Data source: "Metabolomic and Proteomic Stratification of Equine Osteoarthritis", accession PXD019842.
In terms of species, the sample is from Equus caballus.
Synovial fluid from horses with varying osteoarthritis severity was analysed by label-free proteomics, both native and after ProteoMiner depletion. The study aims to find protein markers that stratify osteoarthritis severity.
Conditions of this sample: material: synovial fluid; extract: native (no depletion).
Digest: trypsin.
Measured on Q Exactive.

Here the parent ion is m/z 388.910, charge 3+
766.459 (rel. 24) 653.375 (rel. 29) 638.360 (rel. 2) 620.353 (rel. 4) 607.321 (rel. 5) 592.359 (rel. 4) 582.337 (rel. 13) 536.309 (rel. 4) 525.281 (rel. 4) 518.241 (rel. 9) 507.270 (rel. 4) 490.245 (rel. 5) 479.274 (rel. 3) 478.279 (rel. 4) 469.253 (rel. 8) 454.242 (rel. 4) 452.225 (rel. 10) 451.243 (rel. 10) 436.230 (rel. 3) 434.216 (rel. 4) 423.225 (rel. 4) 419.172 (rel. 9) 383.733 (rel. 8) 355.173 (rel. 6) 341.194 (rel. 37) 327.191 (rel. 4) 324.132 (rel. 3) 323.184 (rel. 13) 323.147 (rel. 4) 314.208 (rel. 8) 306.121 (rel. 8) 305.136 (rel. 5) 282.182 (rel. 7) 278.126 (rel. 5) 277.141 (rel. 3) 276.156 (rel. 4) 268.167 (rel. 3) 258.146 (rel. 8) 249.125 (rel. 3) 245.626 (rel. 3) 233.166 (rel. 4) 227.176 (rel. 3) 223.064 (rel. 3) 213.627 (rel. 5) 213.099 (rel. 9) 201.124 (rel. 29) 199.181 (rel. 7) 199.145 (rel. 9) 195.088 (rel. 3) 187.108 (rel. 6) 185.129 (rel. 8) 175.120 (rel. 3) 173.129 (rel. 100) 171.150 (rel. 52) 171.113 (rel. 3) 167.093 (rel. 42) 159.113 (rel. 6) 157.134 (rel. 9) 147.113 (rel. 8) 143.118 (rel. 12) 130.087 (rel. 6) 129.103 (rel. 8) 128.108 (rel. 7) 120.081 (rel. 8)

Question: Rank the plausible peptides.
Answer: VVSILAIQH[+57.0215]K 0.90

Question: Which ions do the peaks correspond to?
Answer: 129.103 is y1-H2O; 130.087 is y1-NH3; 147.113 is y1; 171.150 is a2; 199.145 is b2; 268.167 is b3-H2O; 314.208 is SIL internal; 323.184 is y2-H2O; 327.191 is y5 2+; 341.194 is y2; 383.733 is y6 2+; 436.230 is IQH[+57.0215] internal; 451.243 is y3-H2O; 452.225 is y3-NH3; 469.253 is y3; 507.270 is AIQH[+57.0215] internal; 582.337 is y4; 653.375 is y5; 766.459 is y6